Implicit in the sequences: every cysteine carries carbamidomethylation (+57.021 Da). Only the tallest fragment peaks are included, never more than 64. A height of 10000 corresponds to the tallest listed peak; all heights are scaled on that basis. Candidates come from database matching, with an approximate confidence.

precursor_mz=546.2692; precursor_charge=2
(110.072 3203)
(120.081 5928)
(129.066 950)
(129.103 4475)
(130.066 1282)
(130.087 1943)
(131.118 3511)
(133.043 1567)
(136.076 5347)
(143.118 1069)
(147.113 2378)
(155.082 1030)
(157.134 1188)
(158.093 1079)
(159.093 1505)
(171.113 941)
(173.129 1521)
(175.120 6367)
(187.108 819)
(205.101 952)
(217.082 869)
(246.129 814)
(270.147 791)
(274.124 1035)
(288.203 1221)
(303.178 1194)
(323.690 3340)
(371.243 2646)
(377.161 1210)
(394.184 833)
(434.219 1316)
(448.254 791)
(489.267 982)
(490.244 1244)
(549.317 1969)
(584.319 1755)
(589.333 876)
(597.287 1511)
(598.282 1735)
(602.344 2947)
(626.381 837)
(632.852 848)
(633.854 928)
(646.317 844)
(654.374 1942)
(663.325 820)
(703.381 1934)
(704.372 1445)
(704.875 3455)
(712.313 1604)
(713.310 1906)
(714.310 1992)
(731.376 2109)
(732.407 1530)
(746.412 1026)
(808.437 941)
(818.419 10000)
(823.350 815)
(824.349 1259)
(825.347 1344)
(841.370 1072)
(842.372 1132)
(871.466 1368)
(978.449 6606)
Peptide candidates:
- ICSEWQIR - very strong
PTMs: only the fixed ones
Precursor error: +0.8 ppm
Matched intensity: 27%
Protein: Thrombospondin type-1 domain-containing protein 4 (THSD4, Q6ZMP0)
Location: 735-742
Observed mass: 1090.524 Da
Fragment assignments:
- y1, 175.120
- y2, 288.203
- y4, 602.344
- y6, 818.419
- y7, 978.449
- b2, 274.124
- y1-17, 158.093
- a2, 246.129
- Imm-C(cam), 133.043
- Imm-W, 159.093

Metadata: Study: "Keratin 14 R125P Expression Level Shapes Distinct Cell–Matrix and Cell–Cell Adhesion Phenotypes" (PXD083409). In terms of species, the sample is from Homo sapiens. Sample conditions: material: integrin adhesion complexes from keratinocytes; time: 72 h culture; extract: DTBP-crosslinked integrin adhesion complex isolation, in-gel trypsin digestion. The protease here was trypsin. Tandem mass spectra were obtained on Q Exactive HF.